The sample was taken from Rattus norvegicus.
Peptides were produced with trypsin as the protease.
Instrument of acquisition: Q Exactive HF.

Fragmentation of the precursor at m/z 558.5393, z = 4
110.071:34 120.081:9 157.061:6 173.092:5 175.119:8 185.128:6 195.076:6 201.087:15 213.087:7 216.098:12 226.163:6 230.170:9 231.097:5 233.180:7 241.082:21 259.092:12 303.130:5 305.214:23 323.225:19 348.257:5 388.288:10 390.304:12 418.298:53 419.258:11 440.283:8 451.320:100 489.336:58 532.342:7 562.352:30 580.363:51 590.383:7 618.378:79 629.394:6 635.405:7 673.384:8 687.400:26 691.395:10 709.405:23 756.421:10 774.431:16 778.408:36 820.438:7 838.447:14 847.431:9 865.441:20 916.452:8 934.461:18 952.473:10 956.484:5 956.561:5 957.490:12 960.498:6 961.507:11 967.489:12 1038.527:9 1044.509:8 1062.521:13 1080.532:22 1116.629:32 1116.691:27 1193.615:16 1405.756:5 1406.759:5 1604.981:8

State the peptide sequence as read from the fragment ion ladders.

The precursor is at m/z 558.5393, its charge is 4+, and its neutral mass is 2230.128 Da.

For the y series, read from the C-terminus and start from water plus a proton (19.018):
y1 451.320: +432.302 = K(+304.21)
y2 580.363: +129.043 = E
y3 709.405: +129.042 = E
y4 838.447: +129.042 = E
y5 967.489: +129.042 = E
y6 1038.527: +71.038 = A
From the end of the y ladder to the whole peptide (MH+): 1192.61 = an open gap

We read the b series from the N-terminus, starting from a proton (1.007):
b1 418.298: +417.291 = L/I with the terminal +304.21
b2 489.336: +71.038 = A
b3 618.378: +129.042 = E
b4 778.408: +160.030 = C(+57.02)
b5 865.441: +87.033 = S
b6 952.473: +87.032 = S
b7 1080.532: +128.059 = Q
b8 1193.615: +113.083 = L/I

With a calculated mass of 2230.128 Da, [TMTpro]-IAEC[Carbamidomethyl]SSQLAEEEEK[TMTpro] is the matched peptide. These steps cannot tell L from I.

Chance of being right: 99%
Explained peaks:
m/z 451.320: y(1)
m/z 226.163: y(1)(2+)
m/z 580.363: y(2)
m/z 709.405: y(3)
m/z 838.447: y(4)
m/z 967.489: y(5)
m/z 1038.527: y(6)
m/z 418.298: b(1)
m/z 489.336: b(2)
m/z 618.378: b(3)
m/z 778.408: b(4)
m/z 865.441: b(5)
m/z 952.473: b(6)
m/z 1080.532: b(7)
m/z 1193.615: b(8)
m/z 562.352: y(2)-H2O
m/z 691.395: y(3)-H2O
m/z 820.438: y(4)-H2O
m/z 847.431: b(5)-H2O
m/z 934.461: b(6)-H2O
m/z 1062.521: b(7)-H2O
m/z 390.304: a(1)
m/z 590.383: a(3)
m/z 173.092: int. AE-CO
m/z 185.128: int. LA
m/z 201.087: int. AE
m/z 216.098: int. SQ
m/z 231.097: int. EE-CO
m/z 241.082: int. EE-H2O
m/z 259.092: int. EE
m/z 303.130: int. SSQ
m/z 305.214: whole tag